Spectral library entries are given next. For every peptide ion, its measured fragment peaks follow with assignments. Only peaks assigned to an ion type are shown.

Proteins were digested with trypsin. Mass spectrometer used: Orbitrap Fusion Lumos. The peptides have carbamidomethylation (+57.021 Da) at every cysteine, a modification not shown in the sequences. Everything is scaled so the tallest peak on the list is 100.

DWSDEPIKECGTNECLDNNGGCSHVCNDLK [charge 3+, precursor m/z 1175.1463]
-----
[274.1183 100] (a2)
[649.2964 79] (y5)
[302.1131 73] (b2)
[129.1021 59] (y1-H2O)
[260.1960 53] (y2)
[1246.5305 39] (y11)
[748.3625 39] (y6)
[147.1121 35] (y1)
[1189.4979 34] (y10)
[390.1077 30] (internal CND)
[885.4238 29] (y7)
[183.1491 24] (internal PI-CO)
[389.1457 23] (b3)
[130.0856 20] (y1-NH3)
[339.2386 20] (internal PIK)
[133.0422 18] (imm. C(cam))
[203.0662 18] (internal SD)
[242.1868 18] (y2-H2O)
[159.0913 17] (imm. W)
[284.1024 16] (b2-H2O)
[332.1081 16] (internal SDE)
[110.0708 15] (imm. H)
[489.2660 15] (y4)
[504.1705 14] (b4)
[633.2106 13] (b5)
[1132.4836 11] (y9)
[185.0552 11] (internal SD-H2O)
[1474.6222 11] (y13)
[468.2795 10] (internal EPIK)
[972.4532 10] (y8)
[615.1996 10] (b5-H2O)
[1343.5326 9] (y12-NH3)
[375.2224 9] (y3)
[211.1427 8] (internal PI)
[680.7896 8] (y12++)
[1317.5479 8] (b11)
[632.2729 8] (y5-NH3)
[1100.4811 8] (b9)
[1360.5662 8] (y12)
[225.0983 7] (internal SH)
[342.1281 7] (internal DEP)
[245.0765 7] (internal DE)
[404.1244 7] (internal NEC)
[429.1634 6] (internal SDEP)
[486.1593 6] (b4-H2O)
[230.0764 5] (internal DN)
[131.0907 4] (y1-NH3 isotope)
-----
Probability correct: 99%